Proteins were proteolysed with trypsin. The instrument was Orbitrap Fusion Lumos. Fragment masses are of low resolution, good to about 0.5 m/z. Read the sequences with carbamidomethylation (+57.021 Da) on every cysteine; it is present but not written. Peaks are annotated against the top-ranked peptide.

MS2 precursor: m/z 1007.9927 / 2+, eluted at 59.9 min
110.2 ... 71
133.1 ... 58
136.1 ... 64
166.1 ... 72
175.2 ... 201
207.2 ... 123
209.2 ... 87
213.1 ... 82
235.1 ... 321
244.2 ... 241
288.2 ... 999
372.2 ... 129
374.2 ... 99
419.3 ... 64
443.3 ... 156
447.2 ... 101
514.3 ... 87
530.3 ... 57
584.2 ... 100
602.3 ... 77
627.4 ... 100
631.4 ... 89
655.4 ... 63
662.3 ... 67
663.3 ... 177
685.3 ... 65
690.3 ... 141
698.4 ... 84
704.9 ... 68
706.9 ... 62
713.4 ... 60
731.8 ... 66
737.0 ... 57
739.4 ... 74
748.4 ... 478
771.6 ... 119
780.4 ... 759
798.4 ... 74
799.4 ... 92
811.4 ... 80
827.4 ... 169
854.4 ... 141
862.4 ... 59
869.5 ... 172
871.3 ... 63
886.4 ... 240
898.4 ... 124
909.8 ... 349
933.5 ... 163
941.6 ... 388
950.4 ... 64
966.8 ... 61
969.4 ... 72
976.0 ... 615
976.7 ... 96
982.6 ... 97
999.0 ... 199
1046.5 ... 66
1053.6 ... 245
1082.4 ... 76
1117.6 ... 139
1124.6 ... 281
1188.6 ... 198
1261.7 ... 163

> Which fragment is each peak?
y2 = 288.2, y14++ = 780.4, y17-H2O++ = 941.6, b2 = 244.2, y1 = 175.2, precursor-H2O++ = 999.0, y11 = 1188.6, y12++ = 663.3, b7 = 827.4, y8 = 933.5, b6 = 690.3, y10 = 1117.6, b8 = 898.4, b14++ or y14-H2O++ = 771.6, a7 = 799.4, y5 = 602.3, b9 = 969.4, immonium H = 110.2, a6 = 662.3, y9 = 1046.5, y17++ = 950.4, y7 = 862.4

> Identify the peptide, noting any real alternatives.
DQPDPHHAALALM[Oxidation]QADLR
Confidence: 99%
Runners-up: none close

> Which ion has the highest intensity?
m/z 288.2, ion y2, the last 2 residues (LR), charge 1+.

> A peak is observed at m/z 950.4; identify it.
m/z 950.4 is due to y17++, that is, the last 17 residues (QPDPHHAALALMQADLR), charge 2+.

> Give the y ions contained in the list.
y1, y2, y5, y7, y8, y9, y10, y11, y12, y14 and y17.

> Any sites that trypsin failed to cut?
There are none.